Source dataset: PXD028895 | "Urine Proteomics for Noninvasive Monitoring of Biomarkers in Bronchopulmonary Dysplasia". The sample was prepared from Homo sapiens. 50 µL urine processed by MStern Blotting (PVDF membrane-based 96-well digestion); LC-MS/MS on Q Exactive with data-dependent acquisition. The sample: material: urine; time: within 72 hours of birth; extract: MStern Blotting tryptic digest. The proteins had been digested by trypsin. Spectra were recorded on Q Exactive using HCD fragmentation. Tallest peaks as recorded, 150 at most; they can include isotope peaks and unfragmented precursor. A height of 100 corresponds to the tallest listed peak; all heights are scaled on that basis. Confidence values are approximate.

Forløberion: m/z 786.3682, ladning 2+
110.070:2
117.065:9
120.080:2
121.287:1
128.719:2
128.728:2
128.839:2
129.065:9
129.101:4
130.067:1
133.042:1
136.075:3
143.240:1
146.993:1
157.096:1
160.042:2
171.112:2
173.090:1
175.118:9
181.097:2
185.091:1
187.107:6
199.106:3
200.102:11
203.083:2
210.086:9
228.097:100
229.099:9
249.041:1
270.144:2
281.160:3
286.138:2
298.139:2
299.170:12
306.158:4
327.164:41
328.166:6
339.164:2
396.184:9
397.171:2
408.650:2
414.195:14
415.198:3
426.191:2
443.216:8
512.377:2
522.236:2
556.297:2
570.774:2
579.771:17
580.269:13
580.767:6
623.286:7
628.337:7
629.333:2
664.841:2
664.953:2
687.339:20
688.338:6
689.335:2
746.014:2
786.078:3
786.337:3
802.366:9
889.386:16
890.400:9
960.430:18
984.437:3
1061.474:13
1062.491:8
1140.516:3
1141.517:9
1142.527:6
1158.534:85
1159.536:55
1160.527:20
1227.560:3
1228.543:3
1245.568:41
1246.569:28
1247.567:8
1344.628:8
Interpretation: [+27.9949]-AQVSPTASDMLHMR
Chance of being right: 0.90
Other candidates: none found
Elemental formula: C64H106N20O22S2
Calculated mass: 1570.7232 Da
Error: -0.9 ppm
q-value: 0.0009
Protein match: Peptidase inhibitor 16 (PI16, Q6UXB8)
Residues: 45-58
Organism: Homo sapiens
Order not fixed by the main ion series: A1-Q2, A7-S8
Marked peaks: 175.118 -> y1; 306.158 -> y2; 443.216 -> y3; 556.297 -> y4; 687.339 -> y5; 802.366 -> y6; 960.430 -> y8; 1061.474 -> y9; 1158.534 -> y10; 579.771 -> y10(2+); 1245.568 -> y11; 623.286 -> y11(2+); 1344.628 -> y12; 228.097 -> b2; 327.164 -> b3; 414.195 -> b4; 426.191 -> y3-NH3; 522.236 -> y9-H2O(2+); 1140.516 -> y10-H2O; 1141.517 -> y10-NH3; 1227.560 -> y11-H2O; 1228.543 -> y11-NH3; 210.086 -> b2-H2O; 396.184 -> b4-H2O; 397.171 -> b4-NH3; 200.102 -> a2; 299.170 -> a3; 157.096 -> internal-SP-CO; 171.112 -> internal-PT-CO; 173.090 -> internal-TA; 181.097 -> internal-PT-H2O; 185.091 -> internal-SP; 187.107 -> internal-VS; 199.106 -> internal-PT; 270.144 -> internal-PTA; 286.138 -> internal-SPT; 110.070 -> immonium H; 229.099 -> b2 iso1; 328.166 -> b3 iso1; 415.198 -> b4 iso1; 580.269 -> y10(2+) iso1; 580.767 -> y10(2+) iso2; 688.338 -> y5 iso1; 1142.527 -> y10-NH3 iso1; 1159.536 -> y10 iso1; 1246.569 -> y11 iso1; 1247.567 -> y11 iso2